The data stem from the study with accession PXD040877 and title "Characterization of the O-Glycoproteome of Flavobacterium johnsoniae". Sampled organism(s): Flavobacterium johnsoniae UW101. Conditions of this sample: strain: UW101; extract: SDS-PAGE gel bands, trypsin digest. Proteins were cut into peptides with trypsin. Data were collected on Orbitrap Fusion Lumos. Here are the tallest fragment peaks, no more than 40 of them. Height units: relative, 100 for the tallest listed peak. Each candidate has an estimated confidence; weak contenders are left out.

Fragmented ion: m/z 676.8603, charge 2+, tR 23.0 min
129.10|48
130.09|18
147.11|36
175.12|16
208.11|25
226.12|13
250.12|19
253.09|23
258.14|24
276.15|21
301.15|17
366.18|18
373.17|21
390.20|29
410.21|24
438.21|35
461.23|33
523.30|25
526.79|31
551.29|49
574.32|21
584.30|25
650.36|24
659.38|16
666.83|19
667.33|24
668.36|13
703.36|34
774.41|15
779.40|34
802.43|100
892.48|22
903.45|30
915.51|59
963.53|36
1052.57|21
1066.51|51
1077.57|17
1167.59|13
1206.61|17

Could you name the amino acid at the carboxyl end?
Lysine (K).

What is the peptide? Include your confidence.
  GKDHIVEIANEK (secure, 99%)

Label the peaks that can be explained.
| m/z | ion |
|---|---|
| 129.10 | y1-H2O |
| 130.09 | y1-NH3 |
| 147.11 | y1 |
| 253.09 | int(DH) |
| 258.14 | y2-H2O |
| 276.15 | y2 |
| 301.15 | b3 |
| 366.18 | int(DHI) |
| 373.17 | y3-NH3 |
| 390.20 | y3 |
| 410.21 | a4 |
| 438.21 | b4 |
| 461.23 | y4 |
| 523.30 | a5 |
| 526.79 | y9²⁺ |
| 551.29 | b5 |
| 574.32 | y5 |
| 584.30 | y10²⁺ |
| 650.36 | b6 |
| 703.36 | y6 |
| 779.40 | b7 |
| 802.43 | y7 |
| 892.48 | b8 |
| 915.51 | y8 |
| 963.53 | b9 |
| 1052.57 | y9 |
| 1077.57 | b10 |
| 1167.59 | y10 |
| 1206.61 | b11 |

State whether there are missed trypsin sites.
Total missed: 1 (after K2).